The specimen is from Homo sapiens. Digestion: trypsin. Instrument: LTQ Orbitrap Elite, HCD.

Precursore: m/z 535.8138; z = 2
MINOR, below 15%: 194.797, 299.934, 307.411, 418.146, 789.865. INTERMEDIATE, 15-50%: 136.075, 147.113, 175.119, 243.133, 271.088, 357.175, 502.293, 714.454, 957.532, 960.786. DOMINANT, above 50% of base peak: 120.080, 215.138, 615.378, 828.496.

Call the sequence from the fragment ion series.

Converting the precursor at m/z 535.8138 (2+) to neutral mass gives 1069.613 Da.

Start at 19.018 (water plus a proton) and follow the y series from the C-terminus:
y1 175.119: +156.101 = R
y ion 502.293: +327.174 = a gap that this step does not resolve
y ion 615.378: +113.085 = L/I
y ion 714.454: +99.076 = V
y ion 828.496: +114.042 = N
y ion 957.532: +129.036 = E
Subtracting the last y ion from MH+: 113.09 = L/I

Starting from a proton (1.007), the b series reads from the N-terminus:
b2 243.133: +242.126 = a gap that could be E + L/I, or K + N
b3 357.175: +114.042 = N

Putting the steps together: LENVL[gap 327.174]R. This is not a full sequence. Read L as L or I.

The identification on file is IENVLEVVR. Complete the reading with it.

EVV weighs 327.179, for the gap of 327.174.
Whole peptide: calculated 1069.613 Da, measured 1069.613.

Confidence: confident
Peak identities: {"175.119": "y1", "215.138": "a2", "243.133": "b2", "357.175": "b3", "502.293": "y4", "615.378": "y5", "714.454": "y6", "828.496": "y7", "957.532": "y8"}